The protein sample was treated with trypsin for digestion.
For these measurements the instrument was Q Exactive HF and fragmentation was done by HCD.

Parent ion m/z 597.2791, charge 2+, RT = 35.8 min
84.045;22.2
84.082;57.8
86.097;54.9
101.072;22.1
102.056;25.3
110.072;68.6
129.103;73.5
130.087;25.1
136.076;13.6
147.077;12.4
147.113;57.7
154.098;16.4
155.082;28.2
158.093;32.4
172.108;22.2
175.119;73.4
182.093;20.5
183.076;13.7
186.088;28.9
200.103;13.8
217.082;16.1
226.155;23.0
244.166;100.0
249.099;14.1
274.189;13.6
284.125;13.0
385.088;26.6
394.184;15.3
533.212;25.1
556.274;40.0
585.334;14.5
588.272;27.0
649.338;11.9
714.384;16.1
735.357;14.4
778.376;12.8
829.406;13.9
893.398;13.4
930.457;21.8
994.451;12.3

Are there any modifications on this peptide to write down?
Yes. The peptide carries the following: oxidation on M7.

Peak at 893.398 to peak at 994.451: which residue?
Gap 101.053: threonine (T), residue mass 101.048.

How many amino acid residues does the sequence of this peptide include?
The peptide has 10 residues.

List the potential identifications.
QATDEDM[+15.9949]IVR [confident]

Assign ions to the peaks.
84.045: E-H2O immonium; 86.097: L/I immonium; 101.072: a1+; 102.056: E immonium; 158.093: y1-NH3+; 172.108: a2+; 175.119: y1+; 182.093: b2-H2O+; 183.076: b2-NH3+; 200.103: b2+; 274.189: y2+; 284.125: b3-NH3+; 585.334: y5-CH4SO+; 588.272: prec-H2O++; 649.338: y5+; 778.376: y6+; 829.406: y7-CH4SO+; 893.398: y7+; 930.457: y8-CH4SO+; 994.451: y8+

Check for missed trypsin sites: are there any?
No.

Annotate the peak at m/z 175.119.
For m/z 175.119, the assignment is y1+: the last residue (R), charge 1+.